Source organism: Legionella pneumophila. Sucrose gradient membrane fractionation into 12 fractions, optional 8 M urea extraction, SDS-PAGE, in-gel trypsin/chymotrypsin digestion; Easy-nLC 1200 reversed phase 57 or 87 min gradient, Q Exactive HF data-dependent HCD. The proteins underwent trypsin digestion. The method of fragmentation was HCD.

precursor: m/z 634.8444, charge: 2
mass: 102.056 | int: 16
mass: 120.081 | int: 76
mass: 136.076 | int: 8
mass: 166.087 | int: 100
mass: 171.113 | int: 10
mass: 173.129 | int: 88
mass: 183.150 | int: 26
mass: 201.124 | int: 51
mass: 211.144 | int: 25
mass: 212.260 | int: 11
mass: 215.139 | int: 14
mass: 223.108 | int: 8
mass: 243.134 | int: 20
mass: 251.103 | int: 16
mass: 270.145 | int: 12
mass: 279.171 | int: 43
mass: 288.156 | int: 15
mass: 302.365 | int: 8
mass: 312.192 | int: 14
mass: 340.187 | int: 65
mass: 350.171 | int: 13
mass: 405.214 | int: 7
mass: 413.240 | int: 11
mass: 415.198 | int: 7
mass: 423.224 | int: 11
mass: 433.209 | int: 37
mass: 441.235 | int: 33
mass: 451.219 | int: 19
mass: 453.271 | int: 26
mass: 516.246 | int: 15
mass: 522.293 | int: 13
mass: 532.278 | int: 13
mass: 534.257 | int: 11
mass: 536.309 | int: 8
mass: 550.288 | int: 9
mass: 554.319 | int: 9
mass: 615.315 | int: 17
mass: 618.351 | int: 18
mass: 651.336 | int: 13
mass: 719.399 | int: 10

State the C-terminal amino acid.
Phenylalanine (F).

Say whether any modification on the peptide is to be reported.
No reportable modification.

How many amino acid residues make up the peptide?
The peptide has 11 residues.

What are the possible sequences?
TVSYVTPIELF (high)

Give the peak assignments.
mz,ion
102.056,imm(E)
120.081,imm(F)
136.076,imm(Y)
166.087,y1
173.129,a2
183.150,internal PI-CO
201.124,b2
211.144,internal PI
215.139,internal IE-CO
223.108,internal SY-CO
243.134,internal IE
251.103,internal SY
270.145,b3-H2O
279.171,y2
288.156,b3
312.192,internal TPI
340.187,internal PIE
350.171,internal VSY
423.224,a4
433.209,b4-H2O
441.235,internal TPIE
451.219,b4
453.271,internal PIEL
522.293,a5
532.278,b5-H2O
550.288,b5
618.351,y5
651.336,b6
719.399,y6

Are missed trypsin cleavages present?
Missed sites: 0.

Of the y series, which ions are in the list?
y1, y2, y5 and y6.

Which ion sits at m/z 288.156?
It is b3 at m/z 288.156: the first 3 residues (TVS), charge 1+.

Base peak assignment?
That's y1 at m/z 166.087, in other words the last residue (F), charge 1+.